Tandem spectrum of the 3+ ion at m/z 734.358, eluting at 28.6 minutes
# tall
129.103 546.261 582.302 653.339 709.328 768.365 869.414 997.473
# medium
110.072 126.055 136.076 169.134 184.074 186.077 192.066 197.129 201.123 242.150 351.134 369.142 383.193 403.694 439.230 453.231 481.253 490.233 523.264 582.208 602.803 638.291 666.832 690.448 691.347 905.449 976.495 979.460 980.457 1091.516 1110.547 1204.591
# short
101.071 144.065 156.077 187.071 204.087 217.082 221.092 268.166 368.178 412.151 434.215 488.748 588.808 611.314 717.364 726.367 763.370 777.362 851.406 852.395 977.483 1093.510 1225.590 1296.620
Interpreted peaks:
| m/z | ion |
|---|---|
| 481.253 | y4 |
| 582.302 | y5 +T |
| 653.339 | y6 +A |
| 768.365 | y7 +D |
| 869.414 | y8 +T |
| 997.473 | y9 +Q |
| 1110.547 | y10 +L |
| 1225.590 | y11 +D |
| 1296.620 | y12 +A |
| 187.071 | b2 +DA |
| 523.264 | b5 +KHA |
| 638.291 | b6 +D |
| 709.328 | b7 +A |
| 403.694 | b8++ +P |
| 905.449 | b9 +V |
| 453.231 | b9++ |
| 976.495 | b10 +A |
| 488.748 | b10++ |
| 1091.516 | b11 +D |
| 546.261 | b11++ |
| 1204.591 | b12 +L |
| 602.803 | b12++ |
| 666.832 | b13++ +Q |
| 851.406 | y8-H2O |
| 852.395 | y8-NH3 |
| 979.460 | y9-H2O |
| 490.233 | y9-H2O++ |
| 434.215 | b4-H2O |
| 169.134 | internal PV-CO |
| 197.129 | internal PV |
| 217.082 | internal TD |
| 242.150 | internal LQ |
| 268.166 | internal APV |
| 383.193 | internal DAPV |
| 101.071 | imm Q |
| 110.072 | imm H |
| 136.076 | imm Y |
Ranked matches:
1. DAKHADAPVADLQTDATSRYG-(-0.98) | 0.99
Mods: amidation on the C-terminus
Chemical formula: C92H145N29O34
Bond coverage: 14 of 20
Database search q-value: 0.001
Protein: Keratin-associated protein 19-2-like isoform X1 (LOC103514844, A0A1S4EIP7)
Location: 31-51
Measured neutral mass: 2200.052 Da

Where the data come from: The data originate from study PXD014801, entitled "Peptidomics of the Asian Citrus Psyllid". The biological material was derived from Diaphorina citri. No enzymatic digestion preceded the measurement of these peptides. Instrument of acquisition: Orbitrap Fusion Lumos.